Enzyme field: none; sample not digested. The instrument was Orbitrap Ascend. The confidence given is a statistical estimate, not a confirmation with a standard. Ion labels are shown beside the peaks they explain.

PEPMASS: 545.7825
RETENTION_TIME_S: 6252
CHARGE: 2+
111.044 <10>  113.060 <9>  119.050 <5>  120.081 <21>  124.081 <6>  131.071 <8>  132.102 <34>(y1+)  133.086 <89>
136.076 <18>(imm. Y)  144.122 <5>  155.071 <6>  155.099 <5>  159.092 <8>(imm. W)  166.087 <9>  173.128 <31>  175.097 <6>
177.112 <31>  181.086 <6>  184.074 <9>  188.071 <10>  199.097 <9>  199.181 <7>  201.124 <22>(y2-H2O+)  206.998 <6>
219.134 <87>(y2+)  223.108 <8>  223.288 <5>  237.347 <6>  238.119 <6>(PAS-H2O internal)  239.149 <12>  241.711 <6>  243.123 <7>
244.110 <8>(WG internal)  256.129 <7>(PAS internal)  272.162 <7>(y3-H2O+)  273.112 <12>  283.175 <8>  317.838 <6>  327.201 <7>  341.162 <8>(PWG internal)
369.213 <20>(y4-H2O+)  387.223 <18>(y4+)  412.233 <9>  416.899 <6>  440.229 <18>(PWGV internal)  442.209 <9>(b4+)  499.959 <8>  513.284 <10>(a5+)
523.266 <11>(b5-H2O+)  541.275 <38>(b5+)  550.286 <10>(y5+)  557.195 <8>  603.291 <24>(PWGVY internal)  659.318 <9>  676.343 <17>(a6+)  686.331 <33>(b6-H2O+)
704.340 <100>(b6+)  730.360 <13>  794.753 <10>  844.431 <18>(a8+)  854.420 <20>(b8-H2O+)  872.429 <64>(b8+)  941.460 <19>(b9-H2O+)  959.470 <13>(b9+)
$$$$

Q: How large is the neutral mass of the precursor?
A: It is 1089.550 Da, since (m/z − 1.00728) × 2 gives that value.

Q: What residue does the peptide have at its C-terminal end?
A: Leucine or isoleucine, L/I.

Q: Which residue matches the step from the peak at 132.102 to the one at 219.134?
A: Taking the difference yields 87.032, in agreement with serine (S), residue mass 87.032.

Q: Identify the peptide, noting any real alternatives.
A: TPWGVYPASL (98%)

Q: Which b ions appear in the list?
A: b4, b5, b6, b8 and b9.